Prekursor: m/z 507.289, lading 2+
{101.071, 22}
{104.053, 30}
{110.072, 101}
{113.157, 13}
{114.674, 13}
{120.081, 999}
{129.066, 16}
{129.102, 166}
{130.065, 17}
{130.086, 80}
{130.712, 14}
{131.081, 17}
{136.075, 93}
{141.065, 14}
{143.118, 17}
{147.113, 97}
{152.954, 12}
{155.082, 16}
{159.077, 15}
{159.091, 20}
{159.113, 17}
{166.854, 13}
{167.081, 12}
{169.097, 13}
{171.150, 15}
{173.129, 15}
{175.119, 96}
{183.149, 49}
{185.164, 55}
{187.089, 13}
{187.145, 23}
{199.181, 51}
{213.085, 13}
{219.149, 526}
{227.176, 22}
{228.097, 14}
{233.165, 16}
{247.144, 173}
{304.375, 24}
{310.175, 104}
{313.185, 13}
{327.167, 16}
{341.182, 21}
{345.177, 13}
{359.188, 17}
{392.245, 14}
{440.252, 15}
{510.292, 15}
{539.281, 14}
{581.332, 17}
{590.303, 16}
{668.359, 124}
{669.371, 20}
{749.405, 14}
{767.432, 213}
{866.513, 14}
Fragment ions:
  147.113 y1 +K
  310.175 y2 +Y
  510.292 y4 +SL
  581.332 y5 +A
  668.359 y6 +S
  767.432 y7 +V
  866.513 y8 +V
  247.144 b2 +FV
  129.102 y1-H2O
  130.086 y1-NH3
  219.149 a2
  131.081 int(SA-CO)
  141.065 int(SA-H2O)
  159.077 int(SA)
  345.177 int(VSAS)
  120.081 imm(F)
  136.075 imm(Y)
Best match: FVVSASLYK, probability 99%
Monoisotopic mass: 1012.5593 Da | Bond coverage: 7 of 8

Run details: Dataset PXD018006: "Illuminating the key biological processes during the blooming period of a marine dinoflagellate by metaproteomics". The sample was sourced from Prorocentrum donghaiense. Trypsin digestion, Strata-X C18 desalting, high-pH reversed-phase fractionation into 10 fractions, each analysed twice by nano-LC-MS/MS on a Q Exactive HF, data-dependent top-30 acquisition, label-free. Recorded for this sample: material: cells (field phytoplankton); setting: coastal sea, dinoflagellate bloom area; extract: tryptic peptides, high-pH reversed-phase fraction. Digestion was done with trypsin. Instrument: Q Exactive HF; fragmentation: HCD.